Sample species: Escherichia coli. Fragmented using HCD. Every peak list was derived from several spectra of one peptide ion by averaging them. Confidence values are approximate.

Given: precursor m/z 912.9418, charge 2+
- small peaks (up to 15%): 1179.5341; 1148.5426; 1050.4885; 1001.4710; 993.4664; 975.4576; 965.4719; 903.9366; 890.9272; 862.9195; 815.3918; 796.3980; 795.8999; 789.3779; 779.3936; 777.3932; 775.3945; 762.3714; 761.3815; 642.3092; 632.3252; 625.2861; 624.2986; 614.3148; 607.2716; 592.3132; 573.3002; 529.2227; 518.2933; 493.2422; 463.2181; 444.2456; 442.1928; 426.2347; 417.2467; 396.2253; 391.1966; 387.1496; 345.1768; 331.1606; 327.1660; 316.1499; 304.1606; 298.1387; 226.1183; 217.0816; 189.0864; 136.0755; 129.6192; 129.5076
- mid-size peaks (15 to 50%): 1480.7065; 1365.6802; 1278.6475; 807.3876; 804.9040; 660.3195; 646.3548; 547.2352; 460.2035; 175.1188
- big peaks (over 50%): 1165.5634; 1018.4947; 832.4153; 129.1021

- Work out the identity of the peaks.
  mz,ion
175.12,y1
304.16,y2
417.25,y3
518.29,y4
646.35,y5
775.39,y6
832.42,y7
1018.49,y8
1165.56,y9
1278.65,y10
1365.68,y11
1480.71,y12
804.90,y13²⁺
217.08,b2
345.18,b3
460.20,b4
547.24,b5
660.32,b6
807.39,b7
993.47,b8
1050.49,b9
1179.53,b10
815.39,y7-NH3
1001.47,y8-NH3
1148.54,y9-NH3
795.90,y13-H2O²⁺
796.40,y13-NH3²⁺
327.17,b3-H2O
442.19,b4-H2O
529.22,b5-H2O
642.31,b6-H2O
789.38,b7-H2O
975.46,b8-H2O
189.09,a2
632.33,a6
779.39,a7
965.47,a8
903.94,precursor-H2O²⁺
298.14,int DSL-H2O
316.15,int DSL
331.16,int KDS
444.25,int KDSL
463.22,int DSLF

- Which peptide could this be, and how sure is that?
  TDKDSLFWGEQTIER
Assignment confidence: very high, 99%
Runners-up: n/a

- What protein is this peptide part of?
  Uncharacterized protein YccJ (yccJ, P0AB14), residues 58 to 72.